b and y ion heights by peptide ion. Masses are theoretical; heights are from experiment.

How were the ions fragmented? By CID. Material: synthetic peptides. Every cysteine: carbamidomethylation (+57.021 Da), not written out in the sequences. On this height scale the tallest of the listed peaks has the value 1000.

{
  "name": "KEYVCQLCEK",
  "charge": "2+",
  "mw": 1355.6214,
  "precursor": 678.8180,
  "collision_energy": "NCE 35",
  "peakList": [
  {"mz": 258.1448, "intensity": 170, "annotation": "b2+"},
  {"mz": 276.1554, "intensity": 60, "annotation": "y2+"},
  {"mz": 339.1680, "intensity": 20, "annotation": "y5++"},
  {"mz": 419.1833, "intensity": 40, "annotation": "y6++"},
  {"mz": 421.2082, "intensity": 100, "annotation": "b3+"},
  {"mz": 436.1860, "intensity": 360, "annotation": "y3+"},
  {"mz": 461.2286, "intensity": 20, "annotation": "b7++"},
  {"mz": 468.7175, "intensity": 10, "annotation": "y7++"},
  {"mz": 520.2766, "intensity": 220, "annotation": "b4+"},
  {"mz": 541.2439, "intensity": 10, "annotation": "b8++"},
  {"mz": 549.2701, "intensity": 200, "annotation": "y4+"},
  {"mz": 550.2492, "intensity": 60, "annotation": "y8++"},
  {"mz": 605.7652, "intensity": 20, "annotation": "b9++"},
  {"mz": 614.7704, "intensity": 30, "annotation": "y9++"},
  {"mz": 808.3658, "intensity": 100, "annotation": "b6+"},
  {"mz": 837.3593, "intensity": 880, "annotation": "y6+"},
  {"mz": 921.4499, "intensity": 260, "annotation": "b7+"},
  {"mz": 936.4277, "intensity": 500, "annotation": "y7+"},
  {"mz": 1081.4805, "intensity": 170, "annotation": "b8+"},
  {"mz": 1099.4911, "intensity": 1000, "annotation": "y8+"},
  {"mz": 1210.5231, "intensity": 280, "annotation": "b9+"},
  {"mz": 1228.5337, "intensity": 860, "annotation": "y9+"}
]
}

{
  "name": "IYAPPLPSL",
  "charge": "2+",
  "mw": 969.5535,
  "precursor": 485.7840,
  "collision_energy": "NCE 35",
  "peakList": [
  {"mz": 219.1339, "intensity": 50, "annotation": "y2+"},
  {"mz": 277.1547, "intensity": 90, "annotation": "b2+"},
  {"mz": 316.1867, "intensity": 870, "annotation": "y3+"},
  {"mz": 348.1918, "intensity": 100, "annotation": "b3+"},
  {"mz": 429.2708, "intensity": 270, "annotation": "y4+"},
  {"mz": 445.2445, "intensity": 40, "annotation": "b4+"},
  {"mz": 526.3235, "intensity": 60, "annotation": "y5+"},
  {"mz": 542.2973, "intensity": 10, "annotation": "b5+"},
  {"mz": 623.3763, "intensity": 130, "annotation": "y6+"},
  {"mz": 655.3813, "intensity": 1000, "annotation": "b6+"},
  {"mz": 694.4134, "intensity": 80, "annotation": "y7+"},
  {"mz": 752.4341, "intensity": 20, "annotation": "b7+"},
  {"mz": 839.4662, "intensity": 80, "annotation": "b8+"}
]
}

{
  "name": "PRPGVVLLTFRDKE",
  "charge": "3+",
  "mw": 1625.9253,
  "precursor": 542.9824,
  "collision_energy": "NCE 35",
  "peakList": [
  {"mz": 254.1611, "intensity": 149, "annotation": "b2+"},
  {"mz": 276.1554, "intensity": 69, "annotation": "y2+"},
  {"mz": 303.6897, "intensity": 138, "annotation": "b6++"},
  {"mz": 347.6796, "intensity": 46, "annotation": "y5++"},
  {"mz": 360.2318, "intensity": 529, "annotation": "b7++"},
  {"mz": 391.1823, "intensity": 34, "annotation": "y3+"},
  {"mz": 398.2034, "intensity": 184, "annotation": "y6++"},
  {"mz": 408.2354, "intensity": 23, "annotation": "b4+"},
  {"mz": 416.7738, "intensity": 172, "annotation": "b8++"},
  {"mz": 454.7455, "intensity": 218, "annotation": "y7++"},
  {"mz": 467.2976, "intensity": 115, "annotation": "b9++"},
  {"mz": 507.3038, "intensity": 310, "annotation": "b5+"},
  {"mz": 511.2875, "intensity": 138, "annotation": "y8++"},
  {"mz": 547.2834, "intensity": 92, "annotation": "y4+"},
  {"mz": 560.8217, "intensity": 34, "annotation": "y9++"},
  {"mz": 606.3722, "intensity": 667, "annotation": "b6+"},
  {"mz": 610.3559, "intensity": 34, "annotation": "y10++"},
  {"mz": 618.8824, "intensity": 92, "annotation": "b11++"},
  {"mz": 676.3959, "intensity": 356, "annotation": "b12++"},
  {"mz": 687.3930, "intensity": 115, "annotation": "y12++"},
  {"mz": 694.3519, "intensity": 379, "annotation": "y5+"},
  {"mz": 719.4563, "intensity": 701, "annotation": "b7+"},
  {"mz": 740.4434, "intensity": 1000, "annotation": "b13++"},
  {"mz": 765.4435, "intensity": 11, "annotation": "y13++"},
  {"mz": 795.3995, "intensity": 782, "annotation": "y6+"},
  {"mz": 832.5403, "intensity": 126, "annotation": "b8+"},
  {"mz": 908.4836, "intensity": 287, "annotation": "y7+"},
  {"mz": 1021.5677, "intensity": 80, "annotation": "y8+"}
]
}

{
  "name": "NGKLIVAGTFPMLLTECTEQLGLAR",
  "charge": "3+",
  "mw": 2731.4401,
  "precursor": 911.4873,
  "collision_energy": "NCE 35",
  "peakList": [
  {"mz": 300.1666, "intensity": 17, "annotation": "b3+"},
  {"mz": 329.2057, "intensity": 17, "annotation": "y6++"},
  {"mz": 359.2401, "intensity": 224, "annotation": "y3+"},
  {"mz": 377.2345, "intensity": 34, "annotation": "b8++"},
  {"mz": 413.2507, "intensity": 34, "annotation": "b4+"},
  {"mz": 416.2616, "intensity": 552, "annotation": "y4+"},
  {"mz": 427.7584, "intensity": 34, "annotation": "b9++"},
  {"mz": 444.2509, "intensity": 34, "annotation": "y8++"},
  {"mz": 501.2926, "intensity": 34, "annotation": "b10++"},
  {"mz": 524.2662, "intensity": 69, "annotation": "y9++"},
  {"mz": 526.3348, "intensity": 207, "annotation": "b5+"},
  {"mz": 529.3456, "intensity": 431, "annotation": "y5+"},
  {"mz": 549.8190, "intensity": 34, "annotation": "b11++"},
  {"mz": 588.7875, "intensity": 69, "annotation": "y10++"},
  {"mz": 615.3392, "intensity": 86, "annotation": "b12++"},
  {"mz": 625.4032, "intensity": 224, "annotation": "b6+"},
  {"mz": 639.3113, "intensity": 138, "annotation": "y11++"},
  {"mz": 657.4042, "intensity": 310, "annotation": "y6+"},
  {"mz": 671.8812, "intensity": 86, "annotation": "b13++"},
  {"mz": 695.8534, "intensity": 52, "annotation": "y12++"},
  {"mz": 696.4403, "intensity": 224, "annotation": "b7+"},
  {"mz": 728.4232, "intensity": 86, "annotation": "b14++"},
  {"mz": 752.3954, "intensity": 69, "annotation": "y13++"},
  {"mz": 753.4617, "intensity": 121, "annotation": "b8+"},
  {"mz": 778.9471, "intensity": 172, "annotation": "b15++"},
  {"mz": 786.4468, "intensity": 379, "annotation": "y7+"},
  {"mz": 817.9156, "intensity": 155, "annotation": "y14++"},
  {"mz": 843.4684, "intensity": 448, "annotation": "b16++"},
  {"mz": 854.5094, "intensity": 293, "annotation": "b9+"},
  {"mz": 866.4420, "intensity": 517, "annotation": "y15++"},
  {"mz": 887.4945, "intensity": 811, "annotation": "y8+"},
  {"mz": 923.4837, "intensity": 52, "annotation": "b17++"},
  {"mz": 939.9763, "intensity": 190, "annotation": "y16++"},
  {"mz": 974.0076, "intensity": 172, "annotation": "b18++"},
  {"mz": 990.5001, "intensity": 86, "annotation": "y17++"},
  {"mz": 1001.5778, "intensity": 345, "annotation": "b10+"},
  {"mz": 1019.0108, "intensity": 155, "annotation": "y18++"},
  {"mz": 1038.5288, "intensity": 414, "annotation": "b19++"},
  {"mz": 1047.5251, "intensity": 604, "annotation": "y9+"},
  {"mz": 1054.5294, "intensity": 155, "annotation": "y19++"},
  {"mz": 1098.6306, "intensity": 34, "annotation": "b11+"},
  {"mz": 1102.5581, "intensity": 569, "annotation": "b20++"},
  {"mz": 1104.0636, "intensity": 293, "annotation": "y20++"},
  {"mz": 1159.1002, "intensity": 1000, "annotation": "b21++"},
  {"mz": 1160.6056, "intensity": 483, "annotation": "y21++"},
  {"mz": 1176.5677, "intensity": 362, "annotation": "y10+"},
  {"mz": 1187.6108, "intensity": 517, "annotation": "b22++"},
  {"mz": 1217.1477, "intensity": 86, "annotation": "y22++"},
  {"mz": 1229.6711, "intensity": 138, "annotation": "b12+"},
  {"mz": 1244.1530, "intensity": 396, "annotation": "b23++"},
  {"mz": 1277.6155, "intensity": 431, "annotation": "y11+"},
  {"mz": 1279.6715, "intensity": 483, "annotation": "b24++"},
  {"mz": 1281.1951, "intensity": 276, "annotation": "y23++"},
  {"mz": 1309.7058, "intensity": 52, "annotation": "y24++"},
  {"mz": 1342.7551, "intensity": 86, "annotation": "b13+"},
  {"mz": 1390.6995, "intensity": 138, "annotation": "y12+"},
  {"mz": 1455.8392, "intensity": 103, "annotation": "b14+"},
  {"mz": 1503.7836, "intensity": 34, "annotation": "y13+"},
  {"mz": 1556.8868, "intensity": 34, "annotation": "b15+"},
  {"mz": 1634.8241, "intensity": 17, "annotation": "y14+"},
  {"mz": 1685.9294, "intensity": 34, "annotation": "b16+"},
  {"mz": 1731.8768, "intensity": 17, "annotation": "y15+"}
]
}

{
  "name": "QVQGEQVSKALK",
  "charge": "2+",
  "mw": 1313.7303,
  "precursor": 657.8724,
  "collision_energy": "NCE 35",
  "peakList": [
  {"mz": 228.1343, "intensity": 103, "annotation": "b2+"},
  {"mz": 260.1969, "intensity": 205, "annotation": "y2+"},
  {"mz": 323.2183, "intensity": 51, "annotation": "y6++"},
  {"mz": 331.2340, "intensity": 282, "annotation": "y3+"},
  {"mz": 356.1928, "intensity": 231, "annotation": "b3+"},
  {"mz": 387.2476, "intensity": 77, "annotation": "y7++"},
  {"mz": 413.2143, "intensity": 154, "annotation": "b4+"},
  {"mz": 459.3289, "intensity": 205, "annotation": "y4+"},
  {"mz": 480.2797, "intensity": 205, "annotation": "y9++"},
  {"mz": 492.7591, "intensity": 179, "annotation": "b9++"},
  {"mz": 528.2776, "intensity": 461, "annotation": "b10++"},
  {"mz": 542.2569, "intensity": 256, "annotation": "b5+"},
  {"mz": 544.3090, "intensity": 436, "annotation": "y10++"},
  {"mz": 546.3610, "intensity": 513, "annotation": "y5+"},
  {"mz": 584.8196, "intensity": 615, "annotation": "b11++"},
  {"mz": 593.8431, "intensity": 564, "annotation": "y11++"},
  {"mz": 645.4294, "intensity": 461, "annotation": "y6+"},
  {"mz": 670.3155, "intensity": 26, "annotation": "b6+"},
  {"mz": 769.3839, "intensity": 77, "annotation": "b7+"},
  {"mz": 773.4880, "intensity": 615, "annotation": "y7+"},
  {"mz": 856.4159, "intensity": 128, "annotation": "b8+"},
  {"mz": 902.5306, "intensity": 231, "annotation": "y8+"},
  {"mz": 959.5520, "intensity": 1000, "annotation": "y9+"},
  {"mz": 984.5109, "intensity": 128, "annotation": "b9+"},
  {"mz": 1055.5480, "intensity": 154, "annotation": "b10+"},
  {"mz": 1087.6106, "intensity": 769, "annotation": "y10+"},
  {"mz": 1168.6321, "intensity": 436, "annotation": "b11+"},
  {"mz": 1186.6790, "intensity": 128, "annotation": "y11+"}
]
}